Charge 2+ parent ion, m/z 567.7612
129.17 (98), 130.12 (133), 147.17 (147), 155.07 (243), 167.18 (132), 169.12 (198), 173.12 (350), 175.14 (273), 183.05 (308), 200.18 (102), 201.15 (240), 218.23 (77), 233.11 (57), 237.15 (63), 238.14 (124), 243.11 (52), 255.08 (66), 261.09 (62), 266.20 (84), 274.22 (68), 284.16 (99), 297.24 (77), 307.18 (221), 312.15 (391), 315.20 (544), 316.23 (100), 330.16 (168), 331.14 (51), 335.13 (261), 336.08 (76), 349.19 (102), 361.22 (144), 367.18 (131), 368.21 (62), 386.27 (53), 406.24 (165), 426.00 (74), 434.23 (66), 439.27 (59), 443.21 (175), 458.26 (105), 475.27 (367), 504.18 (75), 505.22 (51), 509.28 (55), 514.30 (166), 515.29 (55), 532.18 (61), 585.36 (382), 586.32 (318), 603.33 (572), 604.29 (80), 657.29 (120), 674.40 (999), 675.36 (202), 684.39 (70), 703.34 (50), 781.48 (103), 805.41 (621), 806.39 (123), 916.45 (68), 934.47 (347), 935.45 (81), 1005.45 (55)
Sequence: EAEMAQNSVR, probability 0.99
Backbone bonds with an ion: 9 of 9 | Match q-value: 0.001 | Measured neutral mass: 1133.508 Da | Order not shown by the fragments: none
Interpreted peaks: 175.14 = y1 +R | 274.22 = y2 +V | 361.22 = y3 +S | 475.27 = y4 +N | 603.33 = y5 +Q | 674.40 = y6 +A | 805.41 = y7 +M | 934.47 = y8 +E | 1005.45 = y9 +A | 201.15 = b2 +EA | 330.16 = b3 +E | 532.18 = b5 +MA | 458.26 = y4-NH3 | 916.45 = y8-H2O | 183.05 = b2-H2O | 312.15 = b3-H2O | 443.21 = b4-H2O | 514.30 = b5-H2O | 173.12 = a2 | 504.18 = a5 | 515.29 = b5-H2O iso1 | 604.29 = y5 iso1 | 675.36 = y6 iso1 | 806.39 = y7 iso1 | 935.45 = y8 iso1

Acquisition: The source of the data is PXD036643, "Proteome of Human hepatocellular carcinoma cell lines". The analysed material came from Homo sapiens. Proteins were proteolysed with trypsin. The fragmentation method was HCD, and the measurements were made on Q Exactive HF. Expect fragment mass errors of up to 0.5 m/z.